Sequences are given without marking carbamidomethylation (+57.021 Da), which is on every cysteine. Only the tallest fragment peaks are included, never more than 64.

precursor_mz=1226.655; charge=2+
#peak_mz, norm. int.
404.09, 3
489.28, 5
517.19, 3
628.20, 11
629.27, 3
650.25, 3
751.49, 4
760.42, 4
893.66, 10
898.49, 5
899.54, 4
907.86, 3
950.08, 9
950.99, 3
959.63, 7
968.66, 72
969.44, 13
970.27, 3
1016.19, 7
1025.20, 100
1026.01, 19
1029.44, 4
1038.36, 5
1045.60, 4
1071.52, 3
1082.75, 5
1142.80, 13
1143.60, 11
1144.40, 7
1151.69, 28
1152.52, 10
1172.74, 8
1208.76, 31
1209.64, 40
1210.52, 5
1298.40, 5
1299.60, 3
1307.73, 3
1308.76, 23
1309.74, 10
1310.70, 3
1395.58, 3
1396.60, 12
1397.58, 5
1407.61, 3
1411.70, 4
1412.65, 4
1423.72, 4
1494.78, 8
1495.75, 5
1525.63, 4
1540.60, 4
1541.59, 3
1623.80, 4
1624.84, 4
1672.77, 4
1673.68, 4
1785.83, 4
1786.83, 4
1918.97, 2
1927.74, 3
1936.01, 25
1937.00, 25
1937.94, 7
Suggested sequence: CGADIPSQEADK[Label:2H(4)]MFFLIEK[Label:2H(4)]IK[Label:2H(4)]
Confidence in the match: 0.99
Elemental formula: C109H162[2H]12N26O33S2; Explained intensity: 55%; Protein: Interferon-induced GTP-binding protein Mx2 (MX2, P20592); Organism: Homo sapiens
Peak annotations: 1025.20 is y17²⁺; 968.66 is y16²⁺; 1151.69 is b20²⁺; 1937.00 is y16 iso1; 1936.01 is y16; 1308.76 is y10; 1309.74 is y10 iso1; 1494.78 is y12; 1144.40 is b11; 898.49 is y7; 1495.75 is y12 iso1; 489.28 is a5; 1082.75 is y18²⁺; 751.49 is y6; 1423.72 is y11; 1624.84 is y13 iso1; 1623.80 is y13; 1029.44 is b10; 1045.60 is y8; 907.86 is b16²⁺; 517.19 is b5; 404.09 is b4; 1407.61 is b13; 1927.74 is b17; 1918.97 is y16-NH3

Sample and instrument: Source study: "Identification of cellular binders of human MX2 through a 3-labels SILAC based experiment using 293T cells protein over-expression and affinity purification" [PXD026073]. The sample analysed here came from Homo sapiens. Experimental condition: strain: 293T; material: cell lysate; extract: streptavidin affinity purification. Protein cleavage by trypsin. What were the spectra measured on? LTQ Orbitrap Velos. Fragment masses are of low resolution, good to about 0.5 m/z.